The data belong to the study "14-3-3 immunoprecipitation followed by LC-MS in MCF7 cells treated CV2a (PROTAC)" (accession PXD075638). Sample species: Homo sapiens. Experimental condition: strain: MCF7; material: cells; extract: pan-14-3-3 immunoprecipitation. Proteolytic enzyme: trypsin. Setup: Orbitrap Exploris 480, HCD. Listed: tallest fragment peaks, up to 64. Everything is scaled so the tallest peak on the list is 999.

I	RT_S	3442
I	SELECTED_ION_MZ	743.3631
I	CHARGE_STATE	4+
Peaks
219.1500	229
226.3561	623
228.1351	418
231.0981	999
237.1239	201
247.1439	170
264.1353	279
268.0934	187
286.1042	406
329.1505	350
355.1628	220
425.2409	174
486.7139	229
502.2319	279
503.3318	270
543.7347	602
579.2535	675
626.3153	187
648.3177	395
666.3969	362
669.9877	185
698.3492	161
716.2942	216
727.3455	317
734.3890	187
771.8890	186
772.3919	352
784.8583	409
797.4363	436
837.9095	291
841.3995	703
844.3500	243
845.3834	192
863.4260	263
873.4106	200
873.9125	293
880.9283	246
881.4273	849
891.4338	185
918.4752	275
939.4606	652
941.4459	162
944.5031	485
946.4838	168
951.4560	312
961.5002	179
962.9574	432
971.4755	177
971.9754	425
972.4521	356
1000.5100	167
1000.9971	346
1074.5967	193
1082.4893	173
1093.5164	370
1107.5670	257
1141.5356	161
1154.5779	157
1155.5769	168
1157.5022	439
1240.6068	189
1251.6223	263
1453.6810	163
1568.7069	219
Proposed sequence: TELNYKNTEPVLDSDGSYFMYSKLR
P(correct): 99%
PTMs: none; Monoisotopic mass: 2969.4117 Da; Error: +3.9 ppm; Intensity explained: 33%; Backbone bonds with an ion: 12 of 24; Observed mass: 2969.423 Da; Residues whose order the peaks leave open: T1-E2, L3-N7, T8-E9, P10-V11, S14-D15, G16-S17, S22-R25
Annotated peaks: b(2) (231.0981) | int. PVLD (425.2409) | y(4) (503.3318) | y(10)^2+ (626.3153) | y(5) (666.3969) | y(12)^2+ (727.3455) | y(13)^2+ (784.8583) | y(6) (797.4363) | y(14)^2+ (841.3995) | b(7) (863.4260) | y(16)^2+ (939.4606) | y(7) (944.5031) | b(9) (1093.5164) | y(8) (1107.5670) | y(10) (1251.6223) | y(12) (1453.6810) | y(13) (1568.7069)